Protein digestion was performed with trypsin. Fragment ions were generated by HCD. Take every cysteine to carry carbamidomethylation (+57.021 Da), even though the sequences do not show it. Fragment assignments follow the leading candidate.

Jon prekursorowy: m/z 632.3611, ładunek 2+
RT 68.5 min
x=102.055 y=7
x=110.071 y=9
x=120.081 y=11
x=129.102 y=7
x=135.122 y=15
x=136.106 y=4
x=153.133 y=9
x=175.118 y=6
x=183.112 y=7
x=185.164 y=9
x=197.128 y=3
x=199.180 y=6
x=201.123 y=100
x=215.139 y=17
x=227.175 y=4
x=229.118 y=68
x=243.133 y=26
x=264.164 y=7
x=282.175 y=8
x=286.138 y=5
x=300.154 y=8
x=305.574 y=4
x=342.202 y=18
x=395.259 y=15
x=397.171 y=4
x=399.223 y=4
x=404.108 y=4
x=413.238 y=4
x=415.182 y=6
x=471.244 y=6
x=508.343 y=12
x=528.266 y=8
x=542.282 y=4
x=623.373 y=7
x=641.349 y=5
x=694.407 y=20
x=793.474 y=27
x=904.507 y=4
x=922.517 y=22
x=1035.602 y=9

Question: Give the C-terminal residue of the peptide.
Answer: K, lysine.

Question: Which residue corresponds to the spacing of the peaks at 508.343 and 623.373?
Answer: The peaks are 115.030 apart, matching aspartate (D) with residue mass 115.027.

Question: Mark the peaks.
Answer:
* 153.133 = y1
* 282.175 = y2
* 395.259 = y3
* 508.343 = y4
* 623.373 = y5
* 694.407 = y6
* 793.474 = y7
* 922.517 = y8
* 1035.602 = y9
* 229.118 = b2
* 342.202 = b3
* 471.244 = b4
* 641.349 = b6
* 135.122 = y1-H2O
* 136.106 = y1-NH3
* 264.164 = y2-H2O
* 904.507 = y8-H2O
* 201.123 = a2
* 199.180 = internal-LL-CO
* 215.139 = internal-LE-CO
* 227.175 = internal-LL
* 243.133 = internal-LE
* 286.138 = internal-VAD
* 300.154 = internal-EVA
* 399.223 = internal-VADI
* 413.238 = internal-LEVA
* 415.182 = internal-EVAD
* 102.055 = imm. E

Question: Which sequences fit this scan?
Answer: DLLEVADILEK[+6.0201]
How sure: near certain

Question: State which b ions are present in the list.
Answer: b2, b3, b4 and b6.

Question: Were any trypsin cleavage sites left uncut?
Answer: It has none.